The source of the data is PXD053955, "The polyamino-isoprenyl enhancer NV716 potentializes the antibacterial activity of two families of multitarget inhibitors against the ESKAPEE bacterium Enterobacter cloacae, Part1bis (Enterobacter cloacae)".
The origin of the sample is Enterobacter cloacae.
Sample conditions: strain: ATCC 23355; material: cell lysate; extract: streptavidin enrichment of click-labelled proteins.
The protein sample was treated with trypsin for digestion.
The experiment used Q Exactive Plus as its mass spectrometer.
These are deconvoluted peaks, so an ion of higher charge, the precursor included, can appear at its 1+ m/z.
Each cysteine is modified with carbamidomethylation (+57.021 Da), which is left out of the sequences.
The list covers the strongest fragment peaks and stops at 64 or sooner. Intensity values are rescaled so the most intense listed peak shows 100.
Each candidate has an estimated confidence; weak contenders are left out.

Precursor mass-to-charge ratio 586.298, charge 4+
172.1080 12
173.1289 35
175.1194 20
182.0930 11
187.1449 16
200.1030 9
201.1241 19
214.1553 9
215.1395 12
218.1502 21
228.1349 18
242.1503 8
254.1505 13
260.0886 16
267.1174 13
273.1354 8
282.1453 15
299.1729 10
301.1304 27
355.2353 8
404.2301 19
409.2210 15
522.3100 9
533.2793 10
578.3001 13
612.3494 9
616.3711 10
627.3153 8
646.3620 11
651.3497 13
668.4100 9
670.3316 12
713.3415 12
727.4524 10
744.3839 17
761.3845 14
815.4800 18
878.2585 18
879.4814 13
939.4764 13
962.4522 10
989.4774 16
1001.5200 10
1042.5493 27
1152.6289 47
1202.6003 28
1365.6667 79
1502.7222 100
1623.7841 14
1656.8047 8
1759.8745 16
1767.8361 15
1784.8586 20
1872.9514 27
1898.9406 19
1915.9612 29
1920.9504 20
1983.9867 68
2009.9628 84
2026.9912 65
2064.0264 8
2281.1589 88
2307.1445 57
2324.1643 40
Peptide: QAVQIEK(carb)HYGRPMDIEWAK
Certainty: 90%
Modifications: carbamylation on K7
Chemical formula: C104H160N30O30S
Theoretical neutral mass: 2341.1637 Da
Explained intensity: 39%
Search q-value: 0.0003
Measured neutral mass: 2341.163 Da
Order taken from the database: Q1-A2, I5-K7, G10-R11, P12-M13, I15-E16, A18-K19
Assigned peaks:
a2 172.1080
b2-18 182.0930
b2 200.1030
y2-17 201.1241
y2 218.1502
b3-17 282.1453
b3 299.1729
y3 404.2301
b4-18 409.2210
b5-18 522.3100
y5 646.3620
b6-18 651.3497
y6 761.3845
y8 989.4774
y10 1202.6003
y11 1365.6667
y12 1502.7222
y13-17 1656.8047
y14-18 1784.8586
y15-17 1898.9406
y15 1915.9612
b16-18 1920.9504
y16-17 2026.9912